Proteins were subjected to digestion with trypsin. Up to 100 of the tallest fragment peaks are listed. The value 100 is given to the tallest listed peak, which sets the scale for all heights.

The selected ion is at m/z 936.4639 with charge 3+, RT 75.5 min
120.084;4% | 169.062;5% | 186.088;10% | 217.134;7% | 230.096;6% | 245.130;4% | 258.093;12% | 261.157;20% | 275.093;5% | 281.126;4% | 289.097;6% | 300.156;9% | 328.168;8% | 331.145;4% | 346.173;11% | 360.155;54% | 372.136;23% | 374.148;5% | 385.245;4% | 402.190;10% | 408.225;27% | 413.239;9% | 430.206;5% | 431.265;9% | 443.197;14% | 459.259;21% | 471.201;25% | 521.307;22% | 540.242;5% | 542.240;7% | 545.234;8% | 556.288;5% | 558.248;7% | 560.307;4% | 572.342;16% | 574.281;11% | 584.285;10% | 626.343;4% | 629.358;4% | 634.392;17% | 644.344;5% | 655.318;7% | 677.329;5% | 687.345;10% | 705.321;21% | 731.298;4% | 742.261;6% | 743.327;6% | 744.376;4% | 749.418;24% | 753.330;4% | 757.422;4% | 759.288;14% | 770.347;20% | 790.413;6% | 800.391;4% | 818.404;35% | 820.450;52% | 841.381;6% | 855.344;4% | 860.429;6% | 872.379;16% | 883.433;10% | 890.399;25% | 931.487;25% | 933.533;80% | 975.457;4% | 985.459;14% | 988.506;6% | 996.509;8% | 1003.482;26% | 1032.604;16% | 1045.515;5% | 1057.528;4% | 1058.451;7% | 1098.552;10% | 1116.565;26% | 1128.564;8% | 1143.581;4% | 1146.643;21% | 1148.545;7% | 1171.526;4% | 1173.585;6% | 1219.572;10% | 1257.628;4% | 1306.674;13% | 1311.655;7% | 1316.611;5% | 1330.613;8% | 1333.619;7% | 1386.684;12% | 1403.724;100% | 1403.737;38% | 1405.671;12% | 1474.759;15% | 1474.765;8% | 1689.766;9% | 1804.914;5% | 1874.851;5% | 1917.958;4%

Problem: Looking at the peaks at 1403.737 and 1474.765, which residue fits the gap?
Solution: The gap comes to 71.028. The residue that fits is alanine (A), residue mass 71.037.

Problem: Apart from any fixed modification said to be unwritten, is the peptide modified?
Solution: Affirmative: carbamidomethylation on C12 and carbamidomethylation on C15.

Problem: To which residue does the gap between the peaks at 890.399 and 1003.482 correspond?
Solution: The distance between the peaks is 113.083, which fits the residue mass of leucine or isoleucine (L/I), 113.084.

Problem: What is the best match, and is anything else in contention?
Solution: GQPFDPTFLIGC[+57.0215]APC[+57.0215]NVIADILFNK
Probability: 0.99

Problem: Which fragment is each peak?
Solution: 169.062 -> b2-NH3; 186.088 -> b2; 217.134 -> int PF-CO; 230.096 -> int PC[+57.0215]-CO; 245.130 -> int PF; 258.093 -> int PC[+57.0215]; 261.157 -> y2; 289.097 -> int GC[+57.0215]A; 300.156 -> int IAD; 328.168 -> int PTF-H2O; 331.145 -> int IGC[+57.0215]; 346.173 -> int PTF; 360.155 -> int PFD; 372.136 -> int PC[+57.0215]N; 374.148 -> int C[+57.0215]NV; 408.225 -> y3; 413.239 -> int IADI; 430.206 -> b4; 431.265 -> int FLIG; 459.259 -> int PTFL; 471.201 -> int PC[+57.0215]NV; 521.307 -> y4; 545.234 -> b5; 558.248 -> int PFDPT; 572.342 -> int PTFLI; 584.285 -> int PC[+57.0215]NVI; 629.358 -> int PTFLIG; 634.392 -> y5; 655.318 -> int PC[+57.0215]NVIA; 705.321 -> int PFDPTF; 743.327 -> b7; 749.418 -> y6; 820.450 -> y7; 872.379 -> b8-H2O; 890.399 -> b8; 933.533 -> y8; 985.459 -> b9-H2O; 1003.482 -> b9; 1032.604 -> y9; 1098.552 -> b10-H2O; 1116.565 -> b10; 1146.643 -> y10; 1173.585 -> b11; 1306.674 -> y11; 1311.655 -> y23^2+; 1316.611 -> b12-NH3; 1333.619 -> b12; 1403.737 -> y12; 1474.765 -> y13; 1804.914 -> y16; 1874.851 -> b17; 1917.958 -> y17

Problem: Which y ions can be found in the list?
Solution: y2, y3, y4, y5, y6, y7, y8, y9, y10, y11, y12, y13, y16, y17 and y23.